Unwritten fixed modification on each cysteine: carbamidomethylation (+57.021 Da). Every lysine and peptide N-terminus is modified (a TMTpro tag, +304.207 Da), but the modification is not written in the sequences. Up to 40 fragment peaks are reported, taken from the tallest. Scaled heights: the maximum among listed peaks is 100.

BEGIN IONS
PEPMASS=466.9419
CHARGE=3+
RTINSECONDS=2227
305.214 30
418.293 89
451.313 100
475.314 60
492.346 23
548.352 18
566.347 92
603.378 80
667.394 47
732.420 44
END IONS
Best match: IGQETDK (0.90) or LGQETDK (0.05)
Leucine and isoleucine cannot be told apart here.
PTMs: only the fixed ones; Formula: C48[13C]14H105N11[15N]4O20; Monoisotopic mass: 1397.8011 Da; Precursor error: +1.9 ppm; Cleavages seen: 5 of 6; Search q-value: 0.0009; Stretches of unproven order: D6-K7
Fragment matches (best match):
- 566.347: y2
- 418.293: b1
- 603.378: b3
- 475.314: b2
- 667.394: y3
- 732.420: b4
- 305.214: whole tag

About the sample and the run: Material from Homo sapiens was analysed. Sample details: run type: fraction series; extract: whole proteome (no phospho-enrichment); tmt channels: vehicle (DMSO) or ALK inhibitor (AL1), monoculture or coculture with fibroblasts, 4 replicates each; fraction: 12. Proteins were proteolysed with trypsin. Instrument | Q Exactive.